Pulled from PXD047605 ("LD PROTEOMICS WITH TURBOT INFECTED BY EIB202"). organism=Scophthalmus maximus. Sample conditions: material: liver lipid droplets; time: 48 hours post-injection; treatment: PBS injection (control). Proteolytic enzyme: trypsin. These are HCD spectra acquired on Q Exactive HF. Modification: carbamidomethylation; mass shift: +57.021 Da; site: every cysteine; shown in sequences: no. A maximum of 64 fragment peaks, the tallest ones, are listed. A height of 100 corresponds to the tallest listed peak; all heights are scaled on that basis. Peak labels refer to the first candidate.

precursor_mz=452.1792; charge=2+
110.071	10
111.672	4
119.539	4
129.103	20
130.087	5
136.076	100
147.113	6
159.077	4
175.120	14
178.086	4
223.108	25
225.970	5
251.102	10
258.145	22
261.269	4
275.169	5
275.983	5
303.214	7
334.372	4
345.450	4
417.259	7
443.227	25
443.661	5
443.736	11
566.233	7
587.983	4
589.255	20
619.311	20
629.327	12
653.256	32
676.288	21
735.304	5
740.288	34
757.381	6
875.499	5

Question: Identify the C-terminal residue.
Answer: The residue is arginine (R).

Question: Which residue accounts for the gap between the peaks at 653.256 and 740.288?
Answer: The observed gap, 87.032, agrees with the residue mass of serine (S), 87.032.

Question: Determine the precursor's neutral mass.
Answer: Subtract 1.00728 from the m/z and multiply the result by 2: 902.344 Da.

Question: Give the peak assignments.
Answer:
| m/z | ion |
|---|---|
| 175.120 | y1 +R |
| 566.233 | y4 +EM(+15.99)D |
| 653.256 | y5 +S |
| 740.288 | y6 +S |
| 251.102 | b2 +YS |
| 589.255 | y5-CH4SO |
| 676.288 | y6-CH4SO |
| 223.108 | a2 |
| 443.661 | precursor-NH3++ |
| 136.076 | Y immonium |

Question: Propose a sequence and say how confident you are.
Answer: YSSEM(+15.99)DR
Conf.: secure